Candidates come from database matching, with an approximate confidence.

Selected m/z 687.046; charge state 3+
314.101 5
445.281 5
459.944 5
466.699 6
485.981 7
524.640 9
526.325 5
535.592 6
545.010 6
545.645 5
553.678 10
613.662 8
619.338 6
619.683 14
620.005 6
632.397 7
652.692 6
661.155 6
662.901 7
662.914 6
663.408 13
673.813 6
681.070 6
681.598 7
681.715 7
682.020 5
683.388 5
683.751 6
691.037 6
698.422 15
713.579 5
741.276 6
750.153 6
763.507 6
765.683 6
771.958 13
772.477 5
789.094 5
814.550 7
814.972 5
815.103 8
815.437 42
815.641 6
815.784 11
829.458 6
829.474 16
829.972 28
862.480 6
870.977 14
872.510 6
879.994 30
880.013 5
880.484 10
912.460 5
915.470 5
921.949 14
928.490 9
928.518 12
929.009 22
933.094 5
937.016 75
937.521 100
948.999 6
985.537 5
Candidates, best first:
* SVNTDFAFSLYKKLALKN, 90%
PTMs: none
Formula: C96H151N23O27
Bond coverage: 8 of 17
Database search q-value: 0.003
Protein match: Serine protease inhibitor A3K (Serpina3k, P07759)
Taxon: Mus musculus
Order not fixed by the main ion series: S1-V2, F8-Y11, K12-L14, A15-N18
Ions assigned:
ion	m/z
y16^2 isotope	937.521
y16^2	937.016
y15^2	879.994
y14^2 isotope	829.972
y14^2	829.474
y12^2	698.422
y15-H2O^2	870.977
y13^2	771.958
y16-NH3^2	928.490
y7	814.550
y11^2	662.901
y4	445.281

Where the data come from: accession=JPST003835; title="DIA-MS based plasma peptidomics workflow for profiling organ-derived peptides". The sample material stems from Mus musculus. Sample conditions: material: liver; extract: endogenous peptide extract. Peptides analyzed as is, no protease digest. Run on timsTOF HT.